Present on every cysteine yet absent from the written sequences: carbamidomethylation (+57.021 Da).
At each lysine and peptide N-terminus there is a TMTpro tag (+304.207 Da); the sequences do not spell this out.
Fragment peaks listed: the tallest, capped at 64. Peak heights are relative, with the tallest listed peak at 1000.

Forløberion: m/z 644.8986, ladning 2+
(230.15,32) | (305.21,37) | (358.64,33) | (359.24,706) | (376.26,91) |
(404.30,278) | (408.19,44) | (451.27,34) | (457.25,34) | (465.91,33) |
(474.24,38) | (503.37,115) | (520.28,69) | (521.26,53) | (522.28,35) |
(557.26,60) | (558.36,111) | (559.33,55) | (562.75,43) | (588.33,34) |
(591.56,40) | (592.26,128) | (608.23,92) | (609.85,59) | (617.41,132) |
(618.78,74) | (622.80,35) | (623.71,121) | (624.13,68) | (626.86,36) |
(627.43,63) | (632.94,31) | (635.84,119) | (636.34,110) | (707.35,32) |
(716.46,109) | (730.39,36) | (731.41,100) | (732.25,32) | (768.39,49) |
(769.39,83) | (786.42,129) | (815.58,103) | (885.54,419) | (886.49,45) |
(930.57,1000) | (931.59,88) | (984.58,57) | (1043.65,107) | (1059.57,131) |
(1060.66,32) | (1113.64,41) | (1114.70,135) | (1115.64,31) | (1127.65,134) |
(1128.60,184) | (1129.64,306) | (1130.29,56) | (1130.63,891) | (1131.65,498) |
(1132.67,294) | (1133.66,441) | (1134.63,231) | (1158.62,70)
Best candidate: VVNVVDIAR - 0.99
Modified residues: only the fixed ones | Elemental formula: C51[13C]7H102N14[15N]2O16 | Calculated monoisotopic mass: 1287.7835 Da | Share of listed intensity explained: 43% | Bond coverage: 8 of 8 | Source protein: Probable phosphoketolase (KY5_7543c, A0A291QLH4) | Protein positions: 648-656 | Residues whose order the peaks leave open: none
Peak assignments: b6 = 930.57, y3 = 359.24, y8 = 885.54, b1 = 404.30, b8 = 1114.70, b3 = 617.41, y7 = 786.42, precursor-H2O++ = 635.84, b2 = 503.37, b4 = 716.46, b7 = 1043.65, b5 = 815.58, a1 = 376.26, b6 iso1 = 931.59, y7-NH3 = 769.39, y7-H2O = 768.39, y8 iso1 = 886.49, y4 = 474.24, y4-NH3 = 457.25, b8 iso1 = 1115.64

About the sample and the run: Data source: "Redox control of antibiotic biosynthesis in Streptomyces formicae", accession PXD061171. The origin of the sample is Streptomyces formicae. Digestion of the proteins employed trypsin. Instrument: Orbitrap Eclipse, CID. Fragment masses are of low resolution, good to about 0.5 m/z.